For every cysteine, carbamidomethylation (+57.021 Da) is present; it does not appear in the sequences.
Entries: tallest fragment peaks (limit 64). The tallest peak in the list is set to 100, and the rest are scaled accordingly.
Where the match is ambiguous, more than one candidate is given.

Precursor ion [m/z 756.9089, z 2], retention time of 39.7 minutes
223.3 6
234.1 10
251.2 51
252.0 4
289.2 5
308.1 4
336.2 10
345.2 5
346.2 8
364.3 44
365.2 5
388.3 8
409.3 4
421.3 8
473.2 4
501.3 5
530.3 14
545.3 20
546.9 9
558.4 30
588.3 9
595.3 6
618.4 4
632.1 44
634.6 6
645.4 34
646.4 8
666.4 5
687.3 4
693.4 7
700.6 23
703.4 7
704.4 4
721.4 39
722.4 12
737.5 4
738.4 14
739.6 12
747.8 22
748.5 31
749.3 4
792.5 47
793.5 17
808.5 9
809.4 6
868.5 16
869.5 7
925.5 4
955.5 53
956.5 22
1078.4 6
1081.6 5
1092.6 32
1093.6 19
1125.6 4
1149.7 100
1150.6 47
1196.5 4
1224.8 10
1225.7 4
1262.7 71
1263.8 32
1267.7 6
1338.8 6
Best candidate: LHIGHYFGSLVNR (confident)
Precursor mass error: +2.3 ppm | Matched intensity: 84% | Order taken from the database: none
Peak labels: 223.3 a2; 234.1 b2-17; 251.2 b2; 289.2 y2; 336.2 a3; 346.2 b3-18; 364.3 b3; 365.2 b3 iso1; 388.3 y3; 421.3 b4; 501.3 y4; 530.3 a5; 546.9 y9^2; 558.4 b5; 588.3 y5; 632.1 y11^2; 645.4 y6; 646.4 y6 iso1; 693.4 a6; 700.6 y12^2; 703.4 b6-18; 721.4 b6; 722.4 b6 iso1; 747.8 precursor-18^2; 792.5 y7; 793.5 y7 iso1; 868.5 b7; 869.5 b7 iso1; 925.5 b8; 955.5 y8; 956.5 y8 iso1; 1092.6 y9; 1093.6 y9 iso1; 1125.6 b10; 1149.7 y10; 1150.6 y10 iso1; 1224.8 b11; 1225.7 b11 iso1; 1262.7 y11; 1263.8 y11 iso1; 1338.8 b12

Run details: The sample was taken from Cutibacterium granulosum DSM 20700. For digestion, trypsin was used. Measured on Orbitrap Fusion Lumos (CID). Fragment masses are of low resolution, good to about 0.5 m/z.